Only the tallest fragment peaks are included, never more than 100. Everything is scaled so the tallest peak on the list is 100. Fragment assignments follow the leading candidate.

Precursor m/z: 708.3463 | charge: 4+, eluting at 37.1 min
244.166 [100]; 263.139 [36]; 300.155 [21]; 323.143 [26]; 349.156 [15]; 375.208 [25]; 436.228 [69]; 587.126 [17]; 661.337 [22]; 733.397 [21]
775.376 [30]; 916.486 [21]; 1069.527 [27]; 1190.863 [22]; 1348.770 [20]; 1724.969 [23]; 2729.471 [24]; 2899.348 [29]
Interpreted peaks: [(244.166, "y2"), (436.228, "b4"), (775.376, "b7"), (323.143, "b3"), (375.208, "y3"), (661.337, "b6")]
Top hit: NAHLPQNVQC(cam)INNSAVHAMQDLMPK - probable, 90%
Calculated mass: 2829.3473 Da
Mass error: +3.1 ppm
Share of listed intensity explained: 50%
Bond coverage: 6 of 24
Protein: NAD-dependent protein deacylase (cobB, A0ABD7CDC6)
Residues the ladder does not order: N1-H3, P5-Q6, V8-L22, P24-K25

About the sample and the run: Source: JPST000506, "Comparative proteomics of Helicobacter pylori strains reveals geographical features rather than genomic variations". Sample details: organism: Helicobacter pylori. Cleaved with trypsin.